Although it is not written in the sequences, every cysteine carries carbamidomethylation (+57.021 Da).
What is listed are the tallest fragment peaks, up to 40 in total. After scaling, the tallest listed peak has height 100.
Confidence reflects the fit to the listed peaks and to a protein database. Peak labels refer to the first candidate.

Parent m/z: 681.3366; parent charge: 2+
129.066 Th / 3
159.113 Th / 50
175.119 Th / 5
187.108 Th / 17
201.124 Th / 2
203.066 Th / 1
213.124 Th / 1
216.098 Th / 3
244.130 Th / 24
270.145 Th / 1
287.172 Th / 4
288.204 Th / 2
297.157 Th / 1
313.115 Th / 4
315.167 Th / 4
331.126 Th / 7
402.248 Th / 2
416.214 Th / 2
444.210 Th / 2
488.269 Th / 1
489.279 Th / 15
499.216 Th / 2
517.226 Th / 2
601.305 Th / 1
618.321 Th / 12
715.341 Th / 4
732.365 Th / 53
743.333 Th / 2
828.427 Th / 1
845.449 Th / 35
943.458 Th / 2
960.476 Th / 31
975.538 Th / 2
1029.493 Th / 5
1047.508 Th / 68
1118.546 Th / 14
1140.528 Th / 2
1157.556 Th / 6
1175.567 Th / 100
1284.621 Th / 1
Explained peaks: y1 +R at 175.119, y2 +I at 288.204, y3 +N at 402.248, y4 +S at 489.279, y5 +E at 618.321, y6 +N at 732.365, y7 +I at 845.449, y8 +D at 960.476, y9 +S at 1047.508, y10 +A at 1118.546, y11 +G at 1175.567, b2 +SV at 187.108, b3 +G at 244.130, b4 +A at 315.167, b6 +SD at 517.226, y6-NH3 at 715.341, y7-NH3 at 828.427, y8-NH3 at 943.458, y9-H2O at 1029.493, y11-H2O at 1157.556, b4-H2O at 297.157, b6-H2O at 499.216, a2 at 159.113, a4 at 287.172, internal GA at 129.066, internal SD at 203.066, internal GAS at 216.098, internal NES-H2O at 313.115, internal NES at 331.126, internal INES at 444.210
Proposed sequence: SVGASDINESNIR
Match probability: 0.99
PTMs: none; Chemical formula: C54H92N18O23; Bond coverage: 11 of 12; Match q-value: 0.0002; Precursor neutral mass: 1360.659 Da

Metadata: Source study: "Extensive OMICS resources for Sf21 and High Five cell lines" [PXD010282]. Organisms in this study: Spodoptera frugiperda and Trichoplusia ni. The peptides come from proteins digested with trypsin. These are deconvoluted peaks, so an ion of higher charge, the precursor included, can appear at its 1+ m/z.